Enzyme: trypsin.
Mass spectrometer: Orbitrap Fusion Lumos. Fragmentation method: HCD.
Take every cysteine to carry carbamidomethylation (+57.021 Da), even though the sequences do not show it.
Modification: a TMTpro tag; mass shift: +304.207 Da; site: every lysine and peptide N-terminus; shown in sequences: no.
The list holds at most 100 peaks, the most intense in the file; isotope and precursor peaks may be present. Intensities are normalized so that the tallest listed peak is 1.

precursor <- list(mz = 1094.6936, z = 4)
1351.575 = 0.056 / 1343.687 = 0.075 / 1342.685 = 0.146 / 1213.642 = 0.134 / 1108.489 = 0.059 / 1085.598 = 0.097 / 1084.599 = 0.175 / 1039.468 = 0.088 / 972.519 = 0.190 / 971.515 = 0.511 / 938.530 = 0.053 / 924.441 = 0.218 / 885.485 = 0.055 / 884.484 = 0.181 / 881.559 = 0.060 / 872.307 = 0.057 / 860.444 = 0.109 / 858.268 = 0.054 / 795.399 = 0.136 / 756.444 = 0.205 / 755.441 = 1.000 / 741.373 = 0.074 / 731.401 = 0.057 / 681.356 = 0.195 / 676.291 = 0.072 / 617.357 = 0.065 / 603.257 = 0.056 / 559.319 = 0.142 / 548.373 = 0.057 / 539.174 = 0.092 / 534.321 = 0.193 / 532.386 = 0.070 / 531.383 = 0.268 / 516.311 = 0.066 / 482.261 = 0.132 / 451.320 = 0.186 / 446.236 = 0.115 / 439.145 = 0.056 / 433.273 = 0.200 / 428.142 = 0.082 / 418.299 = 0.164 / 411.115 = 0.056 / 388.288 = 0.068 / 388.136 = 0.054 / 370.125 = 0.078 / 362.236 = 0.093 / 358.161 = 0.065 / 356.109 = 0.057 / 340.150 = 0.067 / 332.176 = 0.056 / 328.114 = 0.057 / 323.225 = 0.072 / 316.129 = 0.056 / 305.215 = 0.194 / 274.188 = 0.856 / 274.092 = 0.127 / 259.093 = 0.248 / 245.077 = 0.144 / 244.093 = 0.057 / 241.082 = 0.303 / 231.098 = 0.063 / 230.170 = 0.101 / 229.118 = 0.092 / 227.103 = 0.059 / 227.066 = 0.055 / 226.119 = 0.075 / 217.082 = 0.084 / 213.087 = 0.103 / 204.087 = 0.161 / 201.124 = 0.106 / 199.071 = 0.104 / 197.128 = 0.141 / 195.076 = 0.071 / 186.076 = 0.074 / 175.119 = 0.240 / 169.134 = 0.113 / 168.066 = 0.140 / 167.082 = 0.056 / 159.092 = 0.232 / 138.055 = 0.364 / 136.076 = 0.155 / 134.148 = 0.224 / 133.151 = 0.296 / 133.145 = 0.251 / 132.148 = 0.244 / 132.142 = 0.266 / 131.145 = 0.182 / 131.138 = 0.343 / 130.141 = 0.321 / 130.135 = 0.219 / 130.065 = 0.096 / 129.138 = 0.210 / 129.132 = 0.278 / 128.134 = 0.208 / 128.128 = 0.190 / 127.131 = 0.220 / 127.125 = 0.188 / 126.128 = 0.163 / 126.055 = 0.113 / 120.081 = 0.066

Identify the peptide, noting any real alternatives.
GATM(+15.99)NEDS(+79.97)NEEEEES(+79.97)ENDWEEVEELSEPVLGDVR (0.99)

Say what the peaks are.
- 175.119: y1 +R
- 274.188: y2 +V
- 446.236: y4 +GD
- 559.319: y5 +L
- 755.441: y7 +PV
- 884.484: y8 +E
- 971.515: y9 +S
- 1084.599: y10 +L
- 1213.642: y11 +E
- 1342.685: y12 +E
- 362.236: b1 +G
- 433.273: b2 +A
- 534.321: b3 +T
- 681.356: b4 +M(+15.99)
- 795.399: b5 +N
- 924.441: b6 +E
- 1039.468: b7 +D
- 516.311: b3-H2O
- 617.357: b4-CH4SO
- 731.401: b5-CH4SO
- 860.444: b6-CH4SO
- 1108.489: b8-H3PO4
- 1351.575: b10-H3PO4
- 169.134: int PV-CO
- 197.128: int PV
- 199.071: int SE-H2O
- 201.124: int LS
- 217.082: int SE
- 227.066: int ED-H2O
- 227.103: int EP
- 229.118: int EV
- 231.098: int EE-CO
- 241.082: int EE-H2O
- 244.093: int NE
- 245.077: int ED
- 259.093: int EE
- 316.129: int WE
- 340.150: int EEV-H2O
- 358.161: int EEV
- 370.125: int EEE-H2O
- 388.136: int EEE
- 482.261: int PVLGD
- 159.092: W immonium
- 305.215: cleaved tag
- 126.128: reporter
- 127.125: reporter
- 127.131: reporter
- 128.128: reporter
- 128.134: reporter
- 129.132: reporter
- 129.138: reporter
- 130.135: reporter
- 130.141: reporter
- 131.138: reporter
- 131.145: reporter
- 132.142: reporter
- 132.148: reporter
- 133.145: reporter
- 133.151: reporter
- 134.148: reporter
- 756.444: y7 13C
- 885.485: y8 13C
- 972.519: y9 13C
- 1085.598: y10 13C
- 1343.687: y12 13C